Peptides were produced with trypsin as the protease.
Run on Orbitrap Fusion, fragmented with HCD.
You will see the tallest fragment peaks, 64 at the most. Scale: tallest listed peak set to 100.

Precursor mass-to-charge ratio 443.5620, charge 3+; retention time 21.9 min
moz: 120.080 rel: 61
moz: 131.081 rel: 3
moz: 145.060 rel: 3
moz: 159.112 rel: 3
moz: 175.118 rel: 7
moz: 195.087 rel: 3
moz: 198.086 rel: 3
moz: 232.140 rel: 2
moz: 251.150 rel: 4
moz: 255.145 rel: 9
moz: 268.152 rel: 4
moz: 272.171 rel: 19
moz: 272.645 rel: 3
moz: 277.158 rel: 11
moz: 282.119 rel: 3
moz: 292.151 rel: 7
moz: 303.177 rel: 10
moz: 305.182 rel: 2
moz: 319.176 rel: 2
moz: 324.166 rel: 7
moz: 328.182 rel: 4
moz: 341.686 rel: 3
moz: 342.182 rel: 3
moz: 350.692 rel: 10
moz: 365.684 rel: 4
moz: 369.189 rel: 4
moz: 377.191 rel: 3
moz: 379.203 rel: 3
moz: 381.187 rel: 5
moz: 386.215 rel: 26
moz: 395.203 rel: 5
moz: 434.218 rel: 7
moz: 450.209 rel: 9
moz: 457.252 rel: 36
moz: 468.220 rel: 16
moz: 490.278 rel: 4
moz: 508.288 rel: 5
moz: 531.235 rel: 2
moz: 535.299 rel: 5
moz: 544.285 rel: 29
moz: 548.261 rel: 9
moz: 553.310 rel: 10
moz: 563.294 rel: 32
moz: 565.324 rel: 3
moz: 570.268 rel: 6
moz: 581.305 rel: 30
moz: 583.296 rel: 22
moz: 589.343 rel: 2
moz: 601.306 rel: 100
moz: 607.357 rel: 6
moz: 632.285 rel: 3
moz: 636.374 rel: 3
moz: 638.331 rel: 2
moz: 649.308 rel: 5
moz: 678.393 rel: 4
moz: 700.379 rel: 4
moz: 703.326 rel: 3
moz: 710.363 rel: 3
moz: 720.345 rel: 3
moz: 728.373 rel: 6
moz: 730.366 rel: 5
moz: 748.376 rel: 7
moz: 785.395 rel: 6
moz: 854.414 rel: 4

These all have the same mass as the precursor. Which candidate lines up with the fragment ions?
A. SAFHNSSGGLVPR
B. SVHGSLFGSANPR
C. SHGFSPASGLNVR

Answer: B (SVHGSLFGSANPR). Series b and y, matched ions: 2 for A, 14 for B and 2 for C.

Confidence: high, 99%
Labelled peaks: imm. F 120.080; int. GS 145.060; a2 159.112; y1 175.118; int. HG 195.087; y2-NH3 255.145; y2 272.171; y5++ 272.645; int. HGS 282.119; y6-H2O++ 292.151; b3 324.166; y7-H2O++ 365.684; y3-NH3 369.189; b4 381.187; y3 386.215; int. HGSL 395.203; b5-H2O 450.209; y4 457.252; b5 468.220; y5 544.285; a6 553.310; b6-H2O 563.294; b6 581.305; y6-H2O 583.296; y6 601.306; a7 700.379; b7-H2O 710.363; b7 728.373; y7-H2O 730.366; y7 748.376; b8 785.395; b9-H2O 854.414
Probable co-eluting peptide: LHGVTVATNMAGR, 3+, precursor 442.90. Ions: y2 232.140; b2 251.150; y3 303.177; y4 434.218; b5 508.288; y5 548.261; b6 607.357; y6 649.308; b7 678.393; y7 720.345